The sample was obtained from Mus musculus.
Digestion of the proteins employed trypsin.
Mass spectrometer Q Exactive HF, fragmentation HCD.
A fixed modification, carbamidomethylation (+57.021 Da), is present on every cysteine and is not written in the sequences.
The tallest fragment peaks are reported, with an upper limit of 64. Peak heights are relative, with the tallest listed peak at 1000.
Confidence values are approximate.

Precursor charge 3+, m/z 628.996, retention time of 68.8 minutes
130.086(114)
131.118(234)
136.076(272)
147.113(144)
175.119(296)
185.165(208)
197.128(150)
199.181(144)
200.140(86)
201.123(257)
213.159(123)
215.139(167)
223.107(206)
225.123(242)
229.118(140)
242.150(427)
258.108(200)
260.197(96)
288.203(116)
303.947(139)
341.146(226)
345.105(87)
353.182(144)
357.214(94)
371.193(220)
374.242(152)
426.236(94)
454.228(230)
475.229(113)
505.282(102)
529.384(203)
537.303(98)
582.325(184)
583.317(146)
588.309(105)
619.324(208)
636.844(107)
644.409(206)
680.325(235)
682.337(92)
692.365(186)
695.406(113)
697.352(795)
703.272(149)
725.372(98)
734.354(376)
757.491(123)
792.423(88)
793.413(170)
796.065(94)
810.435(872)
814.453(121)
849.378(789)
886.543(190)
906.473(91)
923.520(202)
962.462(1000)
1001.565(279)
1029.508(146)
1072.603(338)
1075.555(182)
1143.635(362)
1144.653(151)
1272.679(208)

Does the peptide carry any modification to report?
No, there is none to report.

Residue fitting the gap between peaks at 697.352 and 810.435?
It works out to 113.083, which fits leucine or isoleucine (L/I) (residue mass 113.084).

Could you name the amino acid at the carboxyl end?
The residue is lysine (K).

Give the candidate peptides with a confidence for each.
{"DLKPENILLDDNMNIK": 0.99}

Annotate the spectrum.
y1 = 147.11, y2 = 260.20, y3 = 374.24, y4 = 505.28, y5 = 619.32, y6 = 734.35, y7 = 849.38, y8 = 962.46, y9 = 1075.56, b2 = 229.12, b3 = 357.21, b6 = 697.35, b7 = 810.44, b8 = 923.52, y1-NH3 = 130.09, b6-NH3 = 680.33, b7-H2O = 792.42, b7-NH3 = 793.41, b12-NH3++ = 682.34, a2 = 201.12, PEN internal = 341.15, DDN internal = 345.11, PENI internal = 454.23